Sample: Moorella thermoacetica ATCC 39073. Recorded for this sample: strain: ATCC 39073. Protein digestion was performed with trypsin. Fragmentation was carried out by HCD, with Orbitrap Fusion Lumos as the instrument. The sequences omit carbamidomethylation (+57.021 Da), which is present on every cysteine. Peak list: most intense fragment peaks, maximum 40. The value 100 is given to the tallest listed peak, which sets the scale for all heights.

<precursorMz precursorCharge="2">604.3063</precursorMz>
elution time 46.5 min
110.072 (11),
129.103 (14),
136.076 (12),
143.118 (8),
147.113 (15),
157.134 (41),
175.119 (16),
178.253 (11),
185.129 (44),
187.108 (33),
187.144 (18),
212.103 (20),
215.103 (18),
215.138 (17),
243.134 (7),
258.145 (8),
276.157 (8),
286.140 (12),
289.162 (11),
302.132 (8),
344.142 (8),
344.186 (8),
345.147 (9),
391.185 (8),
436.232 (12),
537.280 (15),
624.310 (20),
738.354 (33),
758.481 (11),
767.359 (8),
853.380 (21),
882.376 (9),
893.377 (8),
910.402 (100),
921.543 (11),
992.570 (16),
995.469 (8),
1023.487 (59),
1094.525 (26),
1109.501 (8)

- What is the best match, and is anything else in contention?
  IALGDNSTFGGR (99%)

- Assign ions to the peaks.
  157.134: a(2) | 175.119: y(1) | 185.129: b(2) | 286.140: internal LGD | 289.162: y(3) | 436.232: y(4) | 537.280: y(5) | 624.310: y(6) | 738.354: y(7) | 853.380: y(8) | 893.377: y(9)-NH3 | 910.402: y(9) | 1023.487: y(10) | 1094.525: y(11)

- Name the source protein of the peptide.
  2,5-dihydroxypyridine 5,6-dioxygenase (Moth_2293, Q2RG59), residues 274 to 285 (shared; other genes: 1).

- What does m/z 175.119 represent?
  At m/z 175.119 the ion is y(1), which denotes the last residue (R), charge 1+.

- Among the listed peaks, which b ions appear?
  b2.

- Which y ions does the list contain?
  y1, y3, y4, y5, y6, y7, y8, y9, y10 and y11.